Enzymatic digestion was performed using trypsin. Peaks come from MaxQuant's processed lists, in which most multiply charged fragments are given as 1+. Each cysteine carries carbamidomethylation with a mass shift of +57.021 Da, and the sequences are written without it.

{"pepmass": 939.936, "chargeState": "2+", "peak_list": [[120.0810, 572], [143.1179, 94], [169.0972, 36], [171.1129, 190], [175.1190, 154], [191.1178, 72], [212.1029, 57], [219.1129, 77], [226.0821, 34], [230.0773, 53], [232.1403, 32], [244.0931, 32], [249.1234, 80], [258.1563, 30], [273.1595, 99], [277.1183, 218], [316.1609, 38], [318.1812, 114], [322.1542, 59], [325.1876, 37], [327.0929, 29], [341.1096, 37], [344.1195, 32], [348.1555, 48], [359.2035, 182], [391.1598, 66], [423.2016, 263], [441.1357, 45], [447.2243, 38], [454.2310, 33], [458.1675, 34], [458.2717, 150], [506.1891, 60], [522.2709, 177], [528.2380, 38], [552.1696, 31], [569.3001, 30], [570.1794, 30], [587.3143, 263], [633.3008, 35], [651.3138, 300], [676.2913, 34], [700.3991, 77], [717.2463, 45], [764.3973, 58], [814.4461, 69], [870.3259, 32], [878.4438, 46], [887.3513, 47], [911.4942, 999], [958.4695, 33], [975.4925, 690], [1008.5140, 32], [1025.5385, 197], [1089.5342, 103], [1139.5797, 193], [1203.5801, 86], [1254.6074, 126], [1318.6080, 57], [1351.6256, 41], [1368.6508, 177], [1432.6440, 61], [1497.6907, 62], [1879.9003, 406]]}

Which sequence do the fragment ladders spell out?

Precursor m/z 939.936 at 2+ works out to 1877.857 Da neutral mass.

y ions in order from the C-terminus, measured from water plus a proton (19.018):
y1 175.1190: +156.1012 = R
y2 322.1542: +147.0352 = M(+15.99)
y3 423.2016: +101.0474 = T
y4 522.2709: +99.0693 = V
y5 651.3138: +129.0429 = E
y6 764.3973: +113.0835 = L/I
y7 878.4438: +114.0465 = N
y8 975.4925: +97.0487 = P
y9 1089.5342: +114.0417 = N
y10 1203.5801: +114.0459 = N
y11 1318.6080: +115.0279 = D
y12 1432.6440: +114.0360 = N
Step from the final y ion to the whole peptide (MH+): 446.22 = unidentified residues

b ladder as read from the N-terminus, with a proton (1.007) as the base:
b2 171.1129: +170.1056 = a gap consistent with A + V, or G + L/I
b3 318.1812: +147.0683 = F
b4 447.2243: +129.0431 = E
b6 676.2913: +229.0670 = a gap consistent with D + N

From these steps alone: <170.1056>FENDNNPNLEVTM[+15.9949]R. Mass does not tell L from I, so L stands for either.

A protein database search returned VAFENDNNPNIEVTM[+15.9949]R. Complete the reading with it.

170.1056: VA, 170.106 by calculation
The peptide's calculated mass is 1877.858 Da.

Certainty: 99%
Identified fragments: 120.0810 (F immonium); 143.1179 (a2); 171.1129 (b2); 175.1190 (y1); 191.1178 (AF-CO internal); 212.1029 (NP internal); 219.1129 (AF internal); 226.0821 (EN-H2O internal); 230.0773 (ND internal); 244.0931 (EN internal); 249.1234 (FE-CO internal); 258.1563 (y2-CH4SO); 277.1183 (FE internal); 318.1812 (b3); 322.1542 (y2); 325.1876 (PNI internal); 344.1195 (NDN internal); 348.1555 (AFE internal); 359.2035 (y3-CH4SO); 391.1598 (FEN internal); 423.2016 (y3); 447.2243 (b4); 454.2310 (PNIE internal); 458.2717 (y4-CH4SO); 506.1891 (FEND internal); 522.2709 (y4); 587.3143 (y5-CH4SO); 633.3008 (y5-H2O); 651.3138 (y5); 676.2913 (b6); 700.3991 (y6-CH4SO); 764.3973 (y6); 814.4461 (y7-CH4SO); 878.4438 (y7); 887.3513 (b8-NH3); 911.4942 (y8-CH4SO); 958.4695 (y8-NH3); 975.4925 (y8); 1025.5385 (y9-CH4SO); 1089.5342 (y9); 1139.5797 (y10-CH4SO); 1203.5801 (y10); 1254.6074 (y11-CH4SO); 1318.6080 (y11); 1368.6508 (y12-CH4SO); 1432.6440 (y12); 1497.6907 (y13-CH4SO)